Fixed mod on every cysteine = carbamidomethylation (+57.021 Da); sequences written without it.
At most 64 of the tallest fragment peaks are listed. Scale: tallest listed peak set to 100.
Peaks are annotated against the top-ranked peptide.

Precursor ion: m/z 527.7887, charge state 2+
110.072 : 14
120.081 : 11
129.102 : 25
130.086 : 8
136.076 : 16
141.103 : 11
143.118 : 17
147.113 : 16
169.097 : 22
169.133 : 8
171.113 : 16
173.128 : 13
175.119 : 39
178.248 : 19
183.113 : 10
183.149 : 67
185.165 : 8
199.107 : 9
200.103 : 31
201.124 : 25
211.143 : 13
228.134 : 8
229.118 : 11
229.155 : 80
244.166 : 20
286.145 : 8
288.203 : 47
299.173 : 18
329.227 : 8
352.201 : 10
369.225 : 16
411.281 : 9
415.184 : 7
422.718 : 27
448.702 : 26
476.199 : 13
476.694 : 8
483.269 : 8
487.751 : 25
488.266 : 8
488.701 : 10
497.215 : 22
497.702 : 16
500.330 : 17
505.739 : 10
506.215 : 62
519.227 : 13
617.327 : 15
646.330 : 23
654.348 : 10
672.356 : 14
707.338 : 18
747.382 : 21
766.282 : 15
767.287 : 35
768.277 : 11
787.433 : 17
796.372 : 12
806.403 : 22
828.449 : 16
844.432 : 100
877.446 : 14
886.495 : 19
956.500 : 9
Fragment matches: {"y1": 175.119, "y3": 369.225, "y4": 483.269, "y5": 646.330, "y6": 747.382, "y7": 844.432, "y7^2": 422.718, "b2": 211.143, "y3-17": 352.201, "a2": 183.149, "Y immonium": 136.076}
Proposed peptides:
* PIPTYNPPR | 99%
Modified residues: none
Molecular formula: C49H75N13O13
Theoretical neutral mass: 1053.5607 Da
Precursor mass error: +2.0 ppm
Cleavages seen: 6 of 8
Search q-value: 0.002
Neutral mass: 1053.563 Da

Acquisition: The sample was taken from Moorella thermoacetica ATCC 39073. Experimental condition: strain: ATCC 39073. Cleavage enzyme: trypsin. Acquisition details: instrument Orbitrap Fusion Lumos, fragmentation HCD.